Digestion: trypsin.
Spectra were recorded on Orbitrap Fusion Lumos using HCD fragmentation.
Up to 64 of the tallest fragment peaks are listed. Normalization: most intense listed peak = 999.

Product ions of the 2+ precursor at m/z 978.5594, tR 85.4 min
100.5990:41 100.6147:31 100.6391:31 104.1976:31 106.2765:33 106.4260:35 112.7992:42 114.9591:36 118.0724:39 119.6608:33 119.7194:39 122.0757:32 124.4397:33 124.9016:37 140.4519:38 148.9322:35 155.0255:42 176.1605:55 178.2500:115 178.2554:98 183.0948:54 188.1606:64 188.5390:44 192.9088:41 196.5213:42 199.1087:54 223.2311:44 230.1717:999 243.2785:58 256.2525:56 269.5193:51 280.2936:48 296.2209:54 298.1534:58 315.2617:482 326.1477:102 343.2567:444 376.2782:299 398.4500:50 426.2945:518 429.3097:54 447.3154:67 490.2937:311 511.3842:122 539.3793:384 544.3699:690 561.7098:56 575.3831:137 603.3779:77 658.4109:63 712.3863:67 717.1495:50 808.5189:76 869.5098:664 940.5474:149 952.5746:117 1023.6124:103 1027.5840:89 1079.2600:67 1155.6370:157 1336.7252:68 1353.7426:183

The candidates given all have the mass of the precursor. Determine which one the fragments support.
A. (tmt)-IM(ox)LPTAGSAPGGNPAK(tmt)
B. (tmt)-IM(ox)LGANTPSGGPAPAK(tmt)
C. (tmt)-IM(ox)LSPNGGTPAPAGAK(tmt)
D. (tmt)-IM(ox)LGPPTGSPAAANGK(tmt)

Select A ((tmt)-IM(ox)LPTAGSAPGGNPAK(tmt)).

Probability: 99%
Matched peaks:
199.11: int. PT
230.17: whole tag
315.26: a1
326.15: int. PGGN
343.26: b1
376.28: y1
426.29: b2-CH4SO
447.32: y2
490.29: b2
539.38: b3-CH4SO
544.37: y3
575.38: a3
603.38: b3
658.41: y4
808.52: b6-CH4SO
869.51: y7
940.55: y8
952.57: b8-CH4SO
1023.61: b9-CH4SO
1027.58: y9
1155.64: y11
1336.73: y13-NH3
1353.74: y13